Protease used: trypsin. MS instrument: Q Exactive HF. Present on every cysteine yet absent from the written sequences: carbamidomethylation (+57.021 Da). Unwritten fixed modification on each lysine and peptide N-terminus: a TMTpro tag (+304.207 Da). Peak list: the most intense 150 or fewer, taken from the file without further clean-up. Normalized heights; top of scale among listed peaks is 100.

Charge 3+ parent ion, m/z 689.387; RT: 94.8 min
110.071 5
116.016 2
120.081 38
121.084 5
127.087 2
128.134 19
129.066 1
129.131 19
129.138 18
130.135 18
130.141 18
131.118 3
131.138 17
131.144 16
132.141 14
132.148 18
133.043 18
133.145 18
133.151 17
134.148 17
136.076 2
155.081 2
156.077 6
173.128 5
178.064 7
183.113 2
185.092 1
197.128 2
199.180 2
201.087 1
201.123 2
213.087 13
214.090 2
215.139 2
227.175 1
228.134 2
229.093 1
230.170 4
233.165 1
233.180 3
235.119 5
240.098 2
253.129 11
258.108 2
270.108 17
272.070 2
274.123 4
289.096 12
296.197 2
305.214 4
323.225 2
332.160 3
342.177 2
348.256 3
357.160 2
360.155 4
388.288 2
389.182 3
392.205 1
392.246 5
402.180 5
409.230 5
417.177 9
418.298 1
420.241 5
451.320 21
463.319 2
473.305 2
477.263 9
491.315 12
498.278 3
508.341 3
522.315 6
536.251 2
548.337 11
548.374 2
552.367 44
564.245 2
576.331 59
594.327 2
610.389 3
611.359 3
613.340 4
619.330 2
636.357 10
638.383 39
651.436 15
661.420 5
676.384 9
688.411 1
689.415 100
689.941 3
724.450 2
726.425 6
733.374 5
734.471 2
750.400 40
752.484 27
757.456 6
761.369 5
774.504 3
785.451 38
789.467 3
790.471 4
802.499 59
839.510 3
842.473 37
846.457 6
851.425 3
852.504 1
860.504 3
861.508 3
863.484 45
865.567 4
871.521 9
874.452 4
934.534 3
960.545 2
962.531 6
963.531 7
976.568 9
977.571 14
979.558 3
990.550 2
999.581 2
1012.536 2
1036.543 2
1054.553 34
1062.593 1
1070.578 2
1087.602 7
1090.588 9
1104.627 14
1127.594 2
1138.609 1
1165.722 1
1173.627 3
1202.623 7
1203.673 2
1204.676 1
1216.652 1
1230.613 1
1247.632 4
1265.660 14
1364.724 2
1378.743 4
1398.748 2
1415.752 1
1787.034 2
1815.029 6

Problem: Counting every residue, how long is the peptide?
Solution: The peptide is 15 residues long.

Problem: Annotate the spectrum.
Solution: 156.077 -> y1 +H, 253.129 -> y2 +P, 409.230 -> y3 +R, 522.315 -> y4 +L, 636.357 -> y5 +N, 750.400 -> y6 +N, 863.484 -> y7 +L, 976.568 -> y8 +L, 1104.627 -> y9 +Q, 420.241 -> b1 +D, 477.263 -> b2 +G, 576.331 -> b3 +V, 802.499 -> b5 +LL, 962.531 -> b6 +C, 1090.588 -> b7 +Q, 1203.673 -> b8 +L, 235.119 -> y2-H2O, 392.205 -> y3-NH3, 619.330 -> y5-NH3, 733.374 -> y6-NH3, 846.457 -> y7-NH3, 1087.602 -> y9-NH3, 1247.632 -> y10-NH3, 392.246 -> a1, 548.337 -> a3, 774.504 -> a5, 934.534 -> a6, 1062.593 -> a7, 342.177 -> internal-LNN, 402.180 -> internal-LCQ, 498.278 -> internal-NNLR, 110.071 -> immonium H, 133.043 -> immonium C(cam), 305.214 -> whole tag, 128.134 -> reporter ion, 129.131 -> reporter ion, 129.138 -> reporter ion, 130.135 -> reporter ion, 130.141 -> reporter ion, 131.138 -> reporter ion, 131.144 -> reporter ion, 132.141 -> reporter ion, 132.148 -> reporter ion, 133.145 -> reporter ion, 133.151 -> reporter ion, 134.148 -> reporter ion, 963.531 -> b6 isotope, 1204.676 -> b8 isotope

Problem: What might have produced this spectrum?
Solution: DGVLLCQLLNNLRPH, probability 0.99